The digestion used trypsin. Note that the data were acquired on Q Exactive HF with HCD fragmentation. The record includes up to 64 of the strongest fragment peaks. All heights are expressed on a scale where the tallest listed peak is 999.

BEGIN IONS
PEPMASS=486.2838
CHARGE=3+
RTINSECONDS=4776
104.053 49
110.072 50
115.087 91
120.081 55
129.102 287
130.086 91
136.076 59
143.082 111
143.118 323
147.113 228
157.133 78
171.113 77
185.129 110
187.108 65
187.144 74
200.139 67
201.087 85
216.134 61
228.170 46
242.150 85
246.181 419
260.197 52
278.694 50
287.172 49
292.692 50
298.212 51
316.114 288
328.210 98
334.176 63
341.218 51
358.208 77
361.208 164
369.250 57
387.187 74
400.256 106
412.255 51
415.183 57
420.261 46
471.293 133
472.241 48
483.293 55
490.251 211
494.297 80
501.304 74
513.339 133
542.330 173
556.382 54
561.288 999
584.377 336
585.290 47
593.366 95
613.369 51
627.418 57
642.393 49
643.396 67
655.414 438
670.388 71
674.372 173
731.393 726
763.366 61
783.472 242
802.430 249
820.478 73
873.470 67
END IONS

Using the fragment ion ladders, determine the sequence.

The precursor has m/z 486.2838 and charge 3+, which gives a neutral mass of 1455.830 Da.

We read the y series from the C-terminus, starting from water plus a proton (19.018):
y1 147.113: +128.095 = K
y2 246.181: +99.068 = V
y3 361.208: +115.027 = a gap consistent with D
y4 490.251: +129.043 = E
y5 561.288: +71.037 = A
y6 674.372: +113.084 = L/I
y7 731.393: +57.021 = G
y8 802.430: +71.037 = A
y9 873.470: +71.040 = A
Subtract the last y ion from the whole peptide (MH+): 583.37 = an unresolved gap

Series: b; read from: N-terminus; start: a proton (1.007):
b2 216.134: +215.127 = a gap that could be K + S
b3 287.172: +71.038 = A
b4 400.256: +113.084 = L/I
b5 513.339: +113.083 = L/I
b6 584.377: +71.038 = A
b7 655.414: +71.037 = A
b ion 783.472: +128.058 = a gap that could be Q, or A + G

What the steps support is [gap 215.127]ALLAAAGLAE[gap 115.027]VK; they leave the rest open. Leu and Ile weigh the same, so both are written L.

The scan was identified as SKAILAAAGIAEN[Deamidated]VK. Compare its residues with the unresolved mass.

SK accounts for the 215.127 gap (calc. 215.127).
N[Deamidated] accounts for the 115.027 gap (calc. 115.027).
Total: 1455.830 Da calculated, 1455.830 Da from the precursor.

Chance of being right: 0.99
Peak assignments: 115.087 int(AA-CO); 129.102 y1-H2O+; 130.086 y1-NH3+; 143.082 int(AA); 143.118 int(GI-CO); 147.113 y1+; 157.133 int(AI-CO); 171.113 int(GI); 185.129 int(AI); 200.139 int(KA); 201.087 int(AE); 216.134 b2+; 228.170 y2-H2O+; 242.150 int(AGI); 246.181 y2+; 287.172 b3+; 292.692 b6++; 298.212 int(AIL); 316.114 int(AEN[Deamidated]); 328.210 b7++; 361.208 y3+; 369.250 int(AILA); 400.256 b4+; 415.183 int(AEN[Deamidated]V); 472.241 y4-H2O+; 490.251 y4+; 513.339 b5+; 556.382 a6+; 561.288 y5+; 584.377 b6+; 627.418 a7+; 655.414 b7+; 674.372 y6+; 731.393 y7+; 783.472 b9+; 802.430 y8+; 873.470 y9+